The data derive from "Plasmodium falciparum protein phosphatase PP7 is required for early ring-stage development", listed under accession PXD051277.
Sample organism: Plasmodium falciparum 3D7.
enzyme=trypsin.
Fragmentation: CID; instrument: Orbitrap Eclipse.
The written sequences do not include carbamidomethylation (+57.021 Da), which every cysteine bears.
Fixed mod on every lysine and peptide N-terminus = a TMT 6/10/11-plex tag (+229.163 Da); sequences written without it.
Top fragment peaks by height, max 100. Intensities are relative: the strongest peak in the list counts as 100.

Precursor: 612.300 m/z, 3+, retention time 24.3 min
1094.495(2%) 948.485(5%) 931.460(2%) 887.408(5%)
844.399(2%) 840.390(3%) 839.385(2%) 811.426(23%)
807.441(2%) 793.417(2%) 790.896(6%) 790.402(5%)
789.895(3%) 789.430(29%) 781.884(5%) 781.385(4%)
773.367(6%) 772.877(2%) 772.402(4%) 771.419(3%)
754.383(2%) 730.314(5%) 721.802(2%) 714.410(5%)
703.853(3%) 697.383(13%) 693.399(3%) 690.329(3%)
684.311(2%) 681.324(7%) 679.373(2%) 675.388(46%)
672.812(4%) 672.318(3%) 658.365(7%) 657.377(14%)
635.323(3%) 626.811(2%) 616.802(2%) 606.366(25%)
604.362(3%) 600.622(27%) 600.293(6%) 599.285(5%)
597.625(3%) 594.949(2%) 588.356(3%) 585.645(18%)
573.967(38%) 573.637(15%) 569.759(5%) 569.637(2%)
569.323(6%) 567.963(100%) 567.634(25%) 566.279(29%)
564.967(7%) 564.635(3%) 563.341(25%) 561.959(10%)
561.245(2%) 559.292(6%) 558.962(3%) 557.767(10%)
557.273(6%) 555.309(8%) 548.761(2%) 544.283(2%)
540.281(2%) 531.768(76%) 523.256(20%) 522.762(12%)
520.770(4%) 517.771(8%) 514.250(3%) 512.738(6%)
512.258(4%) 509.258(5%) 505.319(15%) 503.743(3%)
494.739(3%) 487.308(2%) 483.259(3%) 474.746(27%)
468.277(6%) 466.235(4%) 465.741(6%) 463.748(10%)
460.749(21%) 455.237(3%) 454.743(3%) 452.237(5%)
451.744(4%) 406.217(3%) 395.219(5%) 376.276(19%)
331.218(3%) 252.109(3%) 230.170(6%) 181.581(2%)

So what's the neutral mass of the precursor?
The neutral mass is 1833.878 Da, from (m/z − 1.00728) × 3.

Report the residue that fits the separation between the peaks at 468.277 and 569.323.
The separation is 101.046, consistent with threonine (T) at residue mass 101.048.

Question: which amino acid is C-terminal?
K, lysine.

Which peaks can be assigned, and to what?
y1+: 376.276
y2+: 505.319
y3+: 606.366
y4+: 773.367
y5+: 887.408
y6++: 512.738
y7++: 569.759
y9++: 684.311
b1+: 331.218
b2+: 468.277
b3+: 569.323
b4+: 697.383
b5+: 811.426
b5++: 406.217
b6+: 948.485
b6++: 474.746
b7++: 531.768
b10++: 730.314
y2-H2O+: 487.308
y3-H2O+: 588.356
y4-H3PO4+: 675.388
y5-H3PO4+: 789.430
y5-H3PO4++: 395.219
y6-H3PO4++: 463.748
y7-H3PO4++: 520.770
y7-NH3++: 561.245
y9-H3PO4++: 635.323
y10-H3PO4++: 703.853
b4-H2O+: 679.373
b5-H2O+: 793.417
b6-NH3+: 931.460
b6-H2O++: 465.741
b6-NH3++: 466.235
b7-H2O++: 522.762
b7-NH3++: 523.256
b8-H3PO4++: 566.279
b9-H3PO4++: 616.802
b10-H3PO4++: 681.324
b10-NH3++: 721.802
internal-NH: 252.109
whole tag: 230.170

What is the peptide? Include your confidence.
* THTQNHNS(+79.97)TEK - near certain, 98%